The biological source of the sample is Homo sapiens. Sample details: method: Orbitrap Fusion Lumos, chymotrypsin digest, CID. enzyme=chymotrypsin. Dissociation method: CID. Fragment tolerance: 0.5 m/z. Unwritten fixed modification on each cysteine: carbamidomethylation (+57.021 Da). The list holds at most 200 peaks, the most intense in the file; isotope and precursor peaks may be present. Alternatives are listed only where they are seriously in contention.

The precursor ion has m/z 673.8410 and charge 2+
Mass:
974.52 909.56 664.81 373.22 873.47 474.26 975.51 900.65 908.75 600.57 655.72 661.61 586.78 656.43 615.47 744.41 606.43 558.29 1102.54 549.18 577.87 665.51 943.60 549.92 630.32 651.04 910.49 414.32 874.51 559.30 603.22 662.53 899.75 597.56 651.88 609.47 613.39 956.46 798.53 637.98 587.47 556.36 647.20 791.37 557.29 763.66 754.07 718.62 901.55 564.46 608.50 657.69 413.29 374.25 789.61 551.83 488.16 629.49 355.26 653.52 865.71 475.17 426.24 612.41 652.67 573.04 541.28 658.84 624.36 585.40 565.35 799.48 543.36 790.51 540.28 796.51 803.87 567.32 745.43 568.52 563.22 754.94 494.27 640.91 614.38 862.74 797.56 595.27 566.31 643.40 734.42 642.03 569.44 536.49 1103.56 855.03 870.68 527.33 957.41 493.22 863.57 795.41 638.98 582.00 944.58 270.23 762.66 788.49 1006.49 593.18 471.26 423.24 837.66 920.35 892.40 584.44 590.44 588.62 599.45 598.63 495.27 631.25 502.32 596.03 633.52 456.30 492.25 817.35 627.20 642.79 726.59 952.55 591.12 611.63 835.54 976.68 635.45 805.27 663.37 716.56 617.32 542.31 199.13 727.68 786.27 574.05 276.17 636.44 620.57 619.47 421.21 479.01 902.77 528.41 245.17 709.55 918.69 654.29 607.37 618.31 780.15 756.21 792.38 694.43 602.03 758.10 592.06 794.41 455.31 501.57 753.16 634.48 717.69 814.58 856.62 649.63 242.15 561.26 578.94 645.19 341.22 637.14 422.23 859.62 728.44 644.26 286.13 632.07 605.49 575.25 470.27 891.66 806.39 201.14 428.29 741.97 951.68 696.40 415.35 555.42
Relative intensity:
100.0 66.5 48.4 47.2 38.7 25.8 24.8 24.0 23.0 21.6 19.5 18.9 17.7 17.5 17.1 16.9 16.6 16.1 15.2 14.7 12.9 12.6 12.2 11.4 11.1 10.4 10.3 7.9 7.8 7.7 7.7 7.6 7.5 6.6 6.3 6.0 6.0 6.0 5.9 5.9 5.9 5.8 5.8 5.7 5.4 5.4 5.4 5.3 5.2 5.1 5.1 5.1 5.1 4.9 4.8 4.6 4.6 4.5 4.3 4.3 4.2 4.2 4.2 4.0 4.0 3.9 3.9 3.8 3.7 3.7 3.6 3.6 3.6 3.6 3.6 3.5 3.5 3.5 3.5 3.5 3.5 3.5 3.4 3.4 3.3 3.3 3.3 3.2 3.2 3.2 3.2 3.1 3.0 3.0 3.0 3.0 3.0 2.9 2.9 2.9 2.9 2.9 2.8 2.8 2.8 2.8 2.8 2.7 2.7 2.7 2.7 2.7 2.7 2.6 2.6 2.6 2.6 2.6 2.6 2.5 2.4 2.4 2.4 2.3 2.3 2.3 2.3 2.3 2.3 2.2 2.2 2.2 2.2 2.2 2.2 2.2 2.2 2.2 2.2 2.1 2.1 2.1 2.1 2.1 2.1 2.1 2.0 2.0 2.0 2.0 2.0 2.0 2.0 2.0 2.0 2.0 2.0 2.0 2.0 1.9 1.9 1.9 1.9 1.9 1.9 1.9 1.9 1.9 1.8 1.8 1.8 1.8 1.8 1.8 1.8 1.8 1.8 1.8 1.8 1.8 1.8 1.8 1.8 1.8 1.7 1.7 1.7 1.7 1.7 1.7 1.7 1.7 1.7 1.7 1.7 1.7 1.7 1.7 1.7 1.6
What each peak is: y3 at 276.17, y4 at 373.22, y5 at 474.26, y7 at 734.42, y8 at 791.37, y9 at 892.40, y10 at 1006.49, b5 at 556.36, b6 at 613.39, b7 at 744.41, b8 at 873.47, b9 at 974.52, b11(2+) at 586.78, b12(2+) at 615.47, y4-H2O at 355.26, y5-H2O at 456.30, b9-H2O at 956.46, p-H2O(2+) at 664.81, y4 isotope at 374.25, y5 isotope at 475.17, b7 isotope at 745.43, y8 isotope at 792.38, b9 isotope at 975.51
ID: ALRNTGMETPTGV
How sure: 99%
Elemental formula: C55H95N17O20S | Monoisotopic mass: 1345.6660 Da | Precursor mass error: +1.1 ppm | Share of listed intensity explained: 32% | Source protein: Monocyte differentiation antigen CD14 (CD14, P08571) | Residues: 228-240 | Protein's organism: Homo sapiens | Peptide ends: one end was not made by the enzyme